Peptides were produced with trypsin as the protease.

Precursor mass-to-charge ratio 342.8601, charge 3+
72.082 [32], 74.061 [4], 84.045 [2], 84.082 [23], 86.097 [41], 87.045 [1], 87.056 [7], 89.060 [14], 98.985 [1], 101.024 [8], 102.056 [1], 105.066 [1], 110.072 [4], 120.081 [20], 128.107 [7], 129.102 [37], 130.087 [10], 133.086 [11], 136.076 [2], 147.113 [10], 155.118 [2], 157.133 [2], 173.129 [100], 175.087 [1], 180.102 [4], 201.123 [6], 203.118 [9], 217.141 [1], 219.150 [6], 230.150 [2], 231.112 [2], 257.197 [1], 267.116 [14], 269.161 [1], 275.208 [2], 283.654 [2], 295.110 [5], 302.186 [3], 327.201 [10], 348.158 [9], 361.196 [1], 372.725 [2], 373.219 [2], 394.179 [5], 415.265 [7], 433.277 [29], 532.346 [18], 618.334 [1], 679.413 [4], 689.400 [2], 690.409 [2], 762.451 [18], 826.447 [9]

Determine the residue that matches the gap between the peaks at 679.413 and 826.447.
That is a gap of 147.034, so it matches methionine (M) with oxidation (residue mass 147.035).

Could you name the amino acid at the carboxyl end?
That is lysine (K).

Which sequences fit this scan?
SIM[Oxidation]FVGTKK (very high)

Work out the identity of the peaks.
* 147.113 = y1
* 74.061 = y1(2+)
* 275.208 = y2
* 433.277 = y4
* 217.141 = y4(2+)
* 532.346 = y5
* 679.413 = y6
* 826.447 = y7
* 201.123 = b2
* 348.158 = b3
* 129.102 = y1-H2O
* 130.087 = y1-NH3
* 257.197 = y2-H2O
* 415.265 = y4-H2O
* 762.451 = y7-CH4SO
* 173.129 = a2
* 230.150 = internal-TK
* 267.116 = internal-M[Oxidation]F-CO
* 295.110 = internal-M[Oxidation]F
* 394.179 = internal-M[Oxidation]FV
* 72.082 = imm(V)
* 84.082 = imm(K-NH3)
* 86.097 = imm(L/I)
* 120.081 = imm(F)